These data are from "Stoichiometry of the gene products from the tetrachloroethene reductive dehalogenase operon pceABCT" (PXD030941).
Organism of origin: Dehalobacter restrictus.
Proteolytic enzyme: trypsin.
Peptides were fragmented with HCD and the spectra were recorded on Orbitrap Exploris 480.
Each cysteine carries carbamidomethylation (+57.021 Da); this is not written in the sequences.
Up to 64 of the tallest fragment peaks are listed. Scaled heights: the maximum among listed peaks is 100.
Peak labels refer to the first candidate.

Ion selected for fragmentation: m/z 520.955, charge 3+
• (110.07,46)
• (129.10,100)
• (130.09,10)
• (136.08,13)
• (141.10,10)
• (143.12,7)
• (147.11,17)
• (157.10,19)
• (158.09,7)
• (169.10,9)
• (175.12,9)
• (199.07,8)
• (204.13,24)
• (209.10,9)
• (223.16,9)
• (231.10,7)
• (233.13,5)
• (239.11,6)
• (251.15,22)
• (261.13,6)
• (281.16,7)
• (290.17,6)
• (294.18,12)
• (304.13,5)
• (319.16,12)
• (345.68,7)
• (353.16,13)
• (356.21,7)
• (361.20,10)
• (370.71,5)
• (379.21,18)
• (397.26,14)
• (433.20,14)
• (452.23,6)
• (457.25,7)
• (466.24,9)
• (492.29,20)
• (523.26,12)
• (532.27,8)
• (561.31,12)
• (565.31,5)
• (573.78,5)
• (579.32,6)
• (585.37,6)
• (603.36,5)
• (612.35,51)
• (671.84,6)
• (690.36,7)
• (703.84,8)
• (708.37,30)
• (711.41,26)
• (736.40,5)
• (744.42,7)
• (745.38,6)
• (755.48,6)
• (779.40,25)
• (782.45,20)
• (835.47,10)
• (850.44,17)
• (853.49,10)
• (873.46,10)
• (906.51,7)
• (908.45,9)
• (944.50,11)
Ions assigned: y1 +K (147.11) | y3 +HI (397.26) | y5 +SQ (612.35) | y6 +V (711.41) | y6²⁺ (356.21) | y7 +A (782.45) | y8 +A (853.49) | b2 +HL (251.15) | b3 +Q (379.21) | b4 +I (492.29) | b5 +S (579.32) | b5²⁺ (290.17) | b6 +E (708.37) | b7 +A (779.40) | b8 +A (850.44) | y1-H2O (129.10) | y1-NH3 (130.09) | b3-H2O (361.20) | b5-H2O (561.31) | b5-H2O²⁺ (281.16) | b6-H2O (690.36) | b6-H2O²⁺ (345.68) | a2 (223.16) | internal SQH (353.16) | internal VSQH (452.23) | internal SQHI (466.24) | immonium H (110.07)
ID: HLQISEAAVSQHIK (near certain, 99%)
Formula: C68H113N21O21; Monoisotopic mass: 1559.8420 Da; Explained intensity: 62%; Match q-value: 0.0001; Order taken from the database: H1-L2, S10-Q11, H12-I13